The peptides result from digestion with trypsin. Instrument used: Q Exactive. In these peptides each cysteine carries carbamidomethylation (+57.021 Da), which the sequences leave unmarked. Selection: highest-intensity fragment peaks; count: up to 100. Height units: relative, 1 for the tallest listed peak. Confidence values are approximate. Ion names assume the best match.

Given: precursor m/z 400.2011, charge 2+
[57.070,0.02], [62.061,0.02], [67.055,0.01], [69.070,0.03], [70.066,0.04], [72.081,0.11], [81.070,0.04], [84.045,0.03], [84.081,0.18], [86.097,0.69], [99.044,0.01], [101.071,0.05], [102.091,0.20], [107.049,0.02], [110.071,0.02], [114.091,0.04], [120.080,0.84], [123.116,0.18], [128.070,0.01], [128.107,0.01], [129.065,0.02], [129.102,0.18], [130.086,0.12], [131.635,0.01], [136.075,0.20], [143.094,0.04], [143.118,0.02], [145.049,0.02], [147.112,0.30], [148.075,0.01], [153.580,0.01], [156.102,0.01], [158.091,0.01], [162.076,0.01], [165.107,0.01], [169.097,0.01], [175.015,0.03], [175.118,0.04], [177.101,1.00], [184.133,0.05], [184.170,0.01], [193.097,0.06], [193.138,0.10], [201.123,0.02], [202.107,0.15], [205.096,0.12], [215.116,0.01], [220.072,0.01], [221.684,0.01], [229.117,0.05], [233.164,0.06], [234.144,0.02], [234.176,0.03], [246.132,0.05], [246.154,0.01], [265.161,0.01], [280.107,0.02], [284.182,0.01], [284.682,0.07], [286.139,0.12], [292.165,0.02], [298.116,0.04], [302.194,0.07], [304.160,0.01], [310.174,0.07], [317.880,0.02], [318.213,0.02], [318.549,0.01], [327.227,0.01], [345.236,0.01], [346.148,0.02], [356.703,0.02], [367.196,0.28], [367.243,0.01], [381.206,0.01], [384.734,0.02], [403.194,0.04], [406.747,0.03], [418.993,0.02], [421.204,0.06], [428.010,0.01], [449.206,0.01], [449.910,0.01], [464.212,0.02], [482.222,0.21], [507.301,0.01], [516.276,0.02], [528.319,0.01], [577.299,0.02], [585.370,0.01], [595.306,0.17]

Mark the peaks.
y1 147.112; y2 310.174; y3 367.196; y4 482.222; y5 595.306; b2 205.096; y1-H2O 129.102; y1-NH3 130.086; y2-H2O 292.165; y4-H2O 464.212; y5-H2O 577.299; a2 177.101; int(ID-CO) 201.123; int(ID) 229.117; int(IDG) 286.139; imm(K-NH3) 84.081; imm(L/I) 86.097; imm(F) 120.080; imm(Y) 136.075

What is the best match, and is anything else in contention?
GFIDGYK, 99%

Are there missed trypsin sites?
No site was missed.

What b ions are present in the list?
b2.

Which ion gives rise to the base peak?
The identity of the m/z 177.101 peak is a2: the first 2 residues (GF), charge 1+, minus CO.